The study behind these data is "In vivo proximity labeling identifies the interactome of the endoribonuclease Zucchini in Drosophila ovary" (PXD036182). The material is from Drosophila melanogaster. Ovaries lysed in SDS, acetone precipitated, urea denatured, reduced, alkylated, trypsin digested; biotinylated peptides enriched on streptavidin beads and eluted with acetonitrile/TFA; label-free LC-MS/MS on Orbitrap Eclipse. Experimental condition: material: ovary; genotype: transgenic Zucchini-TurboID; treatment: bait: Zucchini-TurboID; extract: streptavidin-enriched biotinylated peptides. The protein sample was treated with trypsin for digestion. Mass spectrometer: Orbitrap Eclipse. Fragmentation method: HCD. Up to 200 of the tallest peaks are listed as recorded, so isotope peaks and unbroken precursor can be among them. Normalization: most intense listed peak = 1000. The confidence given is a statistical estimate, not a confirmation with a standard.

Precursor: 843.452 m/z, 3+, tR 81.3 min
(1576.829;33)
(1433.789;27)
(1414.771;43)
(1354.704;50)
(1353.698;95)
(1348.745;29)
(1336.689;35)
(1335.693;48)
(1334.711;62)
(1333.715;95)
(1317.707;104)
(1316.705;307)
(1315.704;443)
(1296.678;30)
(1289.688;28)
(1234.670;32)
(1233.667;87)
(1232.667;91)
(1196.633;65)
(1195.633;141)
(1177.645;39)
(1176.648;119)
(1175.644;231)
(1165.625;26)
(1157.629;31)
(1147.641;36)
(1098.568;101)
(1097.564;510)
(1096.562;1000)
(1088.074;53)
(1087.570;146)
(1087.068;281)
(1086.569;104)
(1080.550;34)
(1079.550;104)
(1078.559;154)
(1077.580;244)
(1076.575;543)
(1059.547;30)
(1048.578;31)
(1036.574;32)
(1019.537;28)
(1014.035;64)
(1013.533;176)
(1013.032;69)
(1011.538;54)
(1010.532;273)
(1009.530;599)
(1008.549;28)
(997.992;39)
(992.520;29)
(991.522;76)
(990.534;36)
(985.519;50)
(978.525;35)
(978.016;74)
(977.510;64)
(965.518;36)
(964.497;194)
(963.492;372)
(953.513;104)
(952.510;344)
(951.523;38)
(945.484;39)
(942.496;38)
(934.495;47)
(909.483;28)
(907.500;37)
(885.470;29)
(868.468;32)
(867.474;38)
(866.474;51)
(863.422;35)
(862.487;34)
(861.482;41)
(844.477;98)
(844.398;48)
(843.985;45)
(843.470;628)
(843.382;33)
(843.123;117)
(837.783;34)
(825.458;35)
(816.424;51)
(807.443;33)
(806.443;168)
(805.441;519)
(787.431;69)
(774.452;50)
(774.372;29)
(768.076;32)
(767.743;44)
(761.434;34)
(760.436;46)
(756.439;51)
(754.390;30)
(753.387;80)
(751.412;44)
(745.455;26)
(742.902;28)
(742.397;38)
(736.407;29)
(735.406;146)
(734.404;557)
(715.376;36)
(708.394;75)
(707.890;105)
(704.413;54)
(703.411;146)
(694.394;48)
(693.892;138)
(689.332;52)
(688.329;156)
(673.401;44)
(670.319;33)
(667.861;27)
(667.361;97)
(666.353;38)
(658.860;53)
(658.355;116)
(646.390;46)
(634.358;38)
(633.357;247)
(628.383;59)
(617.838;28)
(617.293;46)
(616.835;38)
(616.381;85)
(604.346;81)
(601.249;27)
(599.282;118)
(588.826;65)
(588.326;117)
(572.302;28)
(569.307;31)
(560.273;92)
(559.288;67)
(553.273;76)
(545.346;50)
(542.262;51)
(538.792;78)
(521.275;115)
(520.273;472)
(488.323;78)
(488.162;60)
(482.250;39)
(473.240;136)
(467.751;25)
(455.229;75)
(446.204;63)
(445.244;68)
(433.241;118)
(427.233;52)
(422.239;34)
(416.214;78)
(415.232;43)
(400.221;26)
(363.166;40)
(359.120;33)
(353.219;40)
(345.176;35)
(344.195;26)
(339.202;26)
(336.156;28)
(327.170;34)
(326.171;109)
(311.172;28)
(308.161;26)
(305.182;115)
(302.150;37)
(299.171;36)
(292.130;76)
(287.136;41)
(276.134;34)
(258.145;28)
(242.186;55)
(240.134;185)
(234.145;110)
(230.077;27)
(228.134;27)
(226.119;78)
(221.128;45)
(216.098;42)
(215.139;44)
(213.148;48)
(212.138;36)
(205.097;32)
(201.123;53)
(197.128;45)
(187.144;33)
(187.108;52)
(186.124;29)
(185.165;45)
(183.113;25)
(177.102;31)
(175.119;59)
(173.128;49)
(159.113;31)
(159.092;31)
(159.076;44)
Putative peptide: [-17.0265]-QLTFSGAKFLVGTVSGFATLSQASK
Chance of being right: 99%
Molecular formula: C116H182N28O35; Calculated mass: 2527.3322 Da; Intensity explained: 70%; Protein match: Luciferin 4-monooxygenase (pdgy, Q9VXZ8); Protein positions: 170-194; Taxon: Drosophila melanogaster; Measured neutral mass: 2527.334 Da; Residues whose order the peaks leave open: L2-T3, S24-K25
Fragment assignments:
m/z 1096.56: y11
m/z 1009.53: y10
m/z 734.40: y7
m/z 1076.58: b10
m/z 805.44: y8
m/z 1097.56: y11 13C
m/z 520.27: y5
m/z 1315.70: b13-H2O
m/z 963.49: b9
m/z 952.51: y9
m/z 1316.71: b13-H2O 13C
m/z 1010.53: y10 13C
m/z 633.36: y6
m/z 1077.58: b10 13C
m/z 1175.64: b11
m/z 964.50: b9 13C
m/z 240.13: internal-VGT-H2O
m/z 806.44: y24 3+
m/z 688.33: b7
m/z 1078.56: y11-H2O
m/z 735.41: y7 13C
m/z 1195.63: y12
m/z 473.24: b4
m/z 1176.65: b11 13C
m/z 433.24: y4
m/z 599.28: b6-H2O
m/z 588.33: b11 2+
m/z 658.36: b13-H2O 2+
m/z 521.28: y5 13C
m/z 305.18: y3
m/z 234.15: y2
m/z 326.17: b3
m/z 707.89: b14-H2O 2+
m/z 953.51: y9 13C
m/z 1317.71: b13-H2O 13C2
m/z 1098.57: y11 13C2
m/z 667.36: b13 2+
m/z 1333.72: b13
m/z 1353.70: y14
m/z 560.27: b5
m/z 1232.67: b12
m/z 1233.67: b12 13C
m/z 538.79: b10 2+
m/z 416.21: y4-NH3
m/z 488.32: internal-KFLV
m/z 292.13: internal-FSG
m/z 991.52: y10-H2O
m/z 708.39: b14-H2O 2+ 13C
m/z 455.23: b4-H2O
m/z 787.43: y8-H2O
m/z 445.24: a4
m/z 588.83: b11 2+ 13C
m/z 1196.63: y12 13C
m/z 1334.71: b13 13C
m/z 1011.54: y10 13C2
m/z 201.12: internal-TV
m/z 658.86: b13-H2O 2+ 13C
m/z 187.11: internal-VS
m/z 689.33: b7 13C
m/z 816.42: b8
m/z 542.26: b5-H2O
m/z 1354.70: y14 13C
m/z 173.13: internal-TV-CO
m/z 1335.69: y14-H2O
m/z 934.50: y9-H2O
m/z 617.29: b6
m/z 197.13: a2
m/z 215.14: internal-LT
m/z 159.08: internal-GT
m/z 751.41: b15-H2O 2+
m/z 1414.77: b14-H2O
m/z 415.23: y4-H2O
m/z 216.10: internal-SQ
m/z 287.14: internal-SQA
m/z 363.17: internal-FSGA
m/z 945.48: b9-H2O
m/z 1177.65: b11 13C2
m/z 482.25: b9 2+
m/z 634.36: y6 13C
m/z 616.84: b12 2+
m/z 1336.69: y14-H2O 13C
m/z 345.18: internal-GTVS
m/z 837.78: precursor-NH3 3+
m/z 276.13: internal-GFA
m/z 670.32: b7-H2O
m/z 1576.83: b16
m/z 187.14: internal-LT-CO
m/z 205.10: internal-GF
m/z 1234.67: b12 13C2
m/z 1157.63: b11-H2O
m/z 159.11: internal-VS-CO
m/z 177.10: internal-GF-CO
m/z 1048.58: a10
m/z 1296.68: y13
m/z 1059.55: b10-NH3
m/z 736.41: y7 13C2
m/z 992.52: y10-H2O 13C
m/z 336.16: internal-TFS
m/z 258.15: internal-VGT
m/z 667.86: b13 2+ 13C
m/z 400.22: internal-LSQA
m/z 344.20: internal-SGAK
m/z 308.16: b3-H2O
m/z 183.11: internal-TV-H2O
m/z 467.75: y9-H2O 2+